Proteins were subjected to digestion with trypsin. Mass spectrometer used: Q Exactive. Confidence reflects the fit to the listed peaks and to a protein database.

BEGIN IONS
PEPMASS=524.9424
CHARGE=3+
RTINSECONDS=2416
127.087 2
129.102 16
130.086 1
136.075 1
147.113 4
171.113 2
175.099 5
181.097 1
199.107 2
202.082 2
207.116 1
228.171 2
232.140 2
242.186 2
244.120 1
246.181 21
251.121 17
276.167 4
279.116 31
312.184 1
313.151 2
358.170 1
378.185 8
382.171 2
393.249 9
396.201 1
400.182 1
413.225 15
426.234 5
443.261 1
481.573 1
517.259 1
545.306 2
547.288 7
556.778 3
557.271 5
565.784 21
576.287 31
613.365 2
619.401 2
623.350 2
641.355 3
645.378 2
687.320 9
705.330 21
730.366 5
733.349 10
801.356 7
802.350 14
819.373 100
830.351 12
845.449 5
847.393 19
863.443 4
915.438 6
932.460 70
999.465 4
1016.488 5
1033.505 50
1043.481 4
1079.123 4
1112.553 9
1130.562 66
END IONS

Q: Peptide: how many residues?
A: Residues: 13.

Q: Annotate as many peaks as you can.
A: Imm-Y 136.08 | int(PT-CO) 171.11 | int(PT-H2O) 181.10 | int(PT) 199.11 | int(SN) 202.08 | y3++ 207.12 | b2 242.19 | y2 276.17 | int(NPT) 313.15 | y3-NH3 396.20 | int(SNPT) 400.18 | y3 413.23 | b4-NH3 426.23 | b4 443.26 | y8++ 517.26 | y9-H2O++ 556.78 | y9-NH3++ 557.27 | y9++ 565.78 | y4 576.29 | a6 613.37 | b6-H2O 623.35 | b6 641.36 | y5-H2O 687.32 | y5 705.33 | y12++ 730.37 | y6-H2O 801.36 | y6-NH3 802.35 | y6 819.37 | y7-NH3 915.44 | y7 932.46 | y8-NH3 1016.49 | y8 1033.51 | y9-H2O 1112.55 | y9 1130.56

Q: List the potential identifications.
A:
  LKSNPTLNEYHTR [99%]